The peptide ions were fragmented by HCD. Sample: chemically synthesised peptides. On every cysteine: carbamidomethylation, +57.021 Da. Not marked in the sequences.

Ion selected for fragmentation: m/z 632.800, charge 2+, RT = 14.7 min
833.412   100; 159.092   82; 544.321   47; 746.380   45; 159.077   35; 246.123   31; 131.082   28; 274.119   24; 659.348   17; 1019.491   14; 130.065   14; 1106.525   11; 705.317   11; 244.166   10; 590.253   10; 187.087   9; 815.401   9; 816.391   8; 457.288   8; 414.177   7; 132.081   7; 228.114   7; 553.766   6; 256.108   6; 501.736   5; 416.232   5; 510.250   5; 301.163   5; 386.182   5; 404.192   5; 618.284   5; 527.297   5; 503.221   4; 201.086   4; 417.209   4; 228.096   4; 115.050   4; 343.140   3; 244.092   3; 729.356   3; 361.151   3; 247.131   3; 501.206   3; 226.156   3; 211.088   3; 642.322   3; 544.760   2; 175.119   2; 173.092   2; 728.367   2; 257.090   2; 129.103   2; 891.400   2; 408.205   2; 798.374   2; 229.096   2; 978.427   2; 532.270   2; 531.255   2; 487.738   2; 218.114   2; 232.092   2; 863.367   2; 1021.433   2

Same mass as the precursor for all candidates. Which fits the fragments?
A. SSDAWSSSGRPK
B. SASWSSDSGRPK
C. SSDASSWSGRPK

Answer: B (SASWSSDSGRPK). b and y ions matched to peaks: 4 for A, 13 for B and 4 for C.

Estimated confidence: 99%
Fragment matches: 244.166 y2; 457.288 y4; 544.321 y5; 659.348 y6; 746.380 y7; 833.412 y8; 417.209 y8^2; 1019.491 y9; 510.250 y9^2; 1106.525 y10; 553.766 y10^2; 159.077 b2; 1021.433 b10; 129.103 y1-H2O; 226.156 y2-H2O; 527.297 y5-NH3; 642.322 y6-NH3; 728.367 y7-H2O; 729.356 y7-NH3; 815.401 y8-H2O; 816.391 y8-NH3; 408.205 y8-H2O^2; 501.736 y9-NH3^2; 544.760 y10-H2O^2; 228.096 b3-H2O; 414.177 b4-H2O; 501.206 b5-H2O; 131.082 a2; 218.114 a3; 246.123 SW-CO internal; 256.108 SW-H2O internal; 274.119 SW internal; 301.163 SGR internal; 343.140 SWS-H2O internal; 361.151 SWS internal; 159.092 imm(W)